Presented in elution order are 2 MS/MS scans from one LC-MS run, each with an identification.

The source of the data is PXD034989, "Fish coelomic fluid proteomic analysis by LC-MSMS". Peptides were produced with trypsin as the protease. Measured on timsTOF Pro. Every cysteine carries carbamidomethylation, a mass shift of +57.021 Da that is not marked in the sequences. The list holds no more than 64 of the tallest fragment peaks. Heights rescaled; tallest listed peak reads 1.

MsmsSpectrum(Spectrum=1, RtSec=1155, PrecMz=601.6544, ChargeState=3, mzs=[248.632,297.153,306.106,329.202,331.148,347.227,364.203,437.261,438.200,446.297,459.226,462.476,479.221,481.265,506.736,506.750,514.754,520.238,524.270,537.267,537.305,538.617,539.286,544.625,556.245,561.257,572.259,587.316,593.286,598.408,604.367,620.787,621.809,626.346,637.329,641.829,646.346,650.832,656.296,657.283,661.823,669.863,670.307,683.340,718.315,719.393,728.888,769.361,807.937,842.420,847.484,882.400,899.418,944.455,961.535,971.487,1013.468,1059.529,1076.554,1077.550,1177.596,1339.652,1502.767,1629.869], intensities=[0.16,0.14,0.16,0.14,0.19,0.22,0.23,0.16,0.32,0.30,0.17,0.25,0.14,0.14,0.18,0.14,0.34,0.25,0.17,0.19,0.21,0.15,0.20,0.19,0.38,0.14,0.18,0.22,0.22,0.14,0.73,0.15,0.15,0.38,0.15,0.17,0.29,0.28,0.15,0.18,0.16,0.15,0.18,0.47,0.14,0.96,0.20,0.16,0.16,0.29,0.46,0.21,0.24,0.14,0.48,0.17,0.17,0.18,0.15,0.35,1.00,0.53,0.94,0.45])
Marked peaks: [(1177.596, "y11"), (719.393, "y7"), (1502.767, "y14"), (604.367, "y6"), (1339.652, "b13-H2O"), (961.535, "y9"), (847.484, "y8"), (626.346, "b6"), (446.297, "y4"), (842.420, "b8"), (364.203, "b7++"), (347.227, "y3"), (1059.529, "y10-NH3"), (637.329, "y12-NH3++"), (1076.554, "y10"), (481.265, "y9++")]
Ranked matches:
1. TAKPDITDNKDGTVTVK, confident, 99%
Bonds covered: 9 of 16

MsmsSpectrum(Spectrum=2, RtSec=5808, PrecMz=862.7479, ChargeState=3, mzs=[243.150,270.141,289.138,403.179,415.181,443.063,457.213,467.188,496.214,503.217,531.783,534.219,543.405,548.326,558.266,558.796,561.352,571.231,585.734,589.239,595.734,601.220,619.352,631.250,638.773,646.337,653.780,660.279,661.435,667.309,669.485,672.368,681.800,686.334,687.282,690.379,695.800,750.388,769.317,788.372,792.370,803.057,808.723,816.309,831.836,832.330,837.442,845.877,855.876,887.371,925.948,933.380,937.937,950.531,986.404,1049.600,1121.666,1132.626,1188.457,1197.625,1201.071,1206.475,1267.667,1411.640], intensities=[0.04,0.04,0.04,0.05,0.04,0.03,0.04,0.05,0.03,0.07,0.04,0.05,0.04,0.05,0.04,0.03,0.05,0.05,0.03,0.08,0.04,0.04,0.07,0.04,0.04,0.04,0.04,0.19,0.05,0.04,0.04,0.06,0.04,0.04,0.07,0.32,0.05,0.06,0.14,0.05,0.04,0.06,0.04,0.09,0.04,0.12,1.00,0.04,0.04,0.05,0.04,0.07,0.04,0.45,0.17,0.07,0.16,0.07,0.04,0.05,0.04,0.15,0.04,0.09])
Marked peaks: [(837.442, "y7"), (950.531, "y8"), (690.379, "y6"), (986.404, "b10-H2O"), (1206.475, "b12"), (832.330, "b8"), (589.239, "b6"), (1049.600, "y9"), (933.380, "b9"), (672.368, "y6-H2O"), (403.179, "b4"), (571.231, "b6-H2O"), (270.141, "b3-H2O"), (1267.667, "y11"), (1188.457, "b12-H2O")]
Ranked matches:
1. VSTDGEDQTASDLAM(ox)VLFETATLR, fairly confident, 90%
Bonds covered: 10 of 23